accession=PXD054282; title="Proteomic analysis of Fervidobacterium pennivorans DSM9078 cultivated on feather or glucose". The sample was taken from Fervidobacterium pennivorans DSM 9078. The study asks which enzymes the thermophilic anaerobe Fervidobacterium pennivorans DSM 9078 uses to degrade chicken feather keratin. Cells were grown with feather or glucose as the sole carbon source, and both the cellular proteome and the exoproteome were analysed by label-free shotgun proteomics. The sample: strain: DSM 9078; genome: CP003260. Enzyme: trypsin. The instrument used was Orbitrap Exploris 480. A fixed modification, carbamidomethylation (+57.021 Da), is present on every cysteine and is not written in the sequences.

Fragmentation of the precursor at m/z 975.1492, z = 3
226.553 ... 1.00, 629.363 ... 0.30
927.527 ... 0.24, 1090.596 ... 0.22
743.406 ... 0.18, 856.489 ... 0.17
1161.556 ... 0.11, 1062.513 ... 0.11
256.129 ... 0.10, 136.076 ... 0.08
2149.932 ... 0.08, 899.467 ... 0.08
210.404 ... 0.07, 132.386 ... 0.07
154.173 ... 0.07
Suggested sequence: SPAIGSDGTIYVGSEDGNLYAINPNGTLK
Certainty: high
Chemical formula: C127H199N33O46; Calculated monoisotopic mass: 2922.4247 Da; Share of listed intensity explained: 49%; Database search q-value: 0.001; Protein match: WD40-like repeat protein (Ferpe_0712, H9UBE2); Protein positions: 257-285; Residues whose order the peaks leave open: S1-A3, I4-Y11, V12-L19, P24-K29
Marked peaks: 629.363 = y6, 743.406 = y7, 856.489 = y8, 927.527 = y9, 1090.596 = y10, 256.129 = b3, 1062.513 = b11, 136.076 = imm. Y